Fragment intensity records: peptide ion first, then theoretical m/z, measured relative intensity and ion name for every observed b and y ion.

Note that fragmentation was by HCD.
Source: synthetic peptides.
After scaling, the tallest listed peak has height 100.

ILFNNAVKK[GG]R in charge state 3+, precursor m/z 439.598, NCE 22
227.175 9 b2
472.275 4 y7++
545.352 1 y3
545.809 100 y8++
602.352 44 y9++

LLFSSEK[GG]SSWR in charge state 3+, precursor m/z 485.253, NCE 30
175.119 16 y1
227.175 53 b2
361.198 15 y2
374.244 2 b3
389.204 12 y5++
448.230 32 y3
453.725 8 y6++
461.276 2 b4
497.241 41 y7++
535.262 100 y4
540.757 46 y8++
614.291 82 y9++
670.833 13 y10++
777.400 45 y5
906.443 24 y6
993.475 52 y7
1080.507 42 y8
1227.575 2 y9

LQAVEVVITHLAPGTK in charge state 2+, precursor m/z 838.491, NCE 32
147.113 6 y1
242.150 96 b2
248.160 6 y2
305.182 6 y3
313.187 100 b3
402.235 94 y4
412.255 16 b4
469.277 2 y9++
473.272 32 y5
518.811 3 y10++
541.298 15 b5
568.345 3 y11++
586.356 13 y6
632.867 4 y12++
640.366 13 b6
682.401 7 y13++
717.919 9 y14++
723.415 23 y7
739.435 7 b7
781.949 3 y15++
824.462 37 y8
852.519 3 b8
937.547 37 y9
953.567 2 b9
1036.615 46 y10
1090.625 3 b10
1135.683 33 y11
1203.710 9 b11
1264.726 45 y12
1274.747 14 b12
1363.794 18 y13
1434.832 29 y14

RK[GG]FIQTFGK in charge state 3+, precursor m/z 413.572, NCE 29
147.113 27 y1
176.105 1 y3++
200.127 3 b2++
204.134 100 y2
226.629 3 y4++
273.661 13 b3++
290.658 3 y5++
330.203 13 b4++
347.200 2 y6++
351.203 71 y3
394.232 4 b5++
399.246 12 b2
444.756 2 b6++
452.250 100 y4
546.315 64 b3
580.309 49 y5
659.399 29 b4
693.393 10 y6
787.457 5 b5
840.461 1 y7
888.505 1 b6

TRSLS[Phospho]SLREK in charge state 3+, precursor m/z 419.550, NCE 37
147.113 17 y1
229.640 1 b4++
258.156 48 b2
273.174 8 y4++
276.155 9 y2
316.690 19 y5++
345.188 13 b3
432.257 52 y3
458.272 17 b4
545.341 64 y4
578.298 5 y9++
632.373 100 y5

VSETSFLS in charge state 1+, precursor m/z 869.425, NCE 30
187.108 66 b2
219.134 52 y2
366.202 33 y3
417.198 100 b4
504.230 57 b5
554.282 48 y5
651.298 40 b6
764.383 66 b7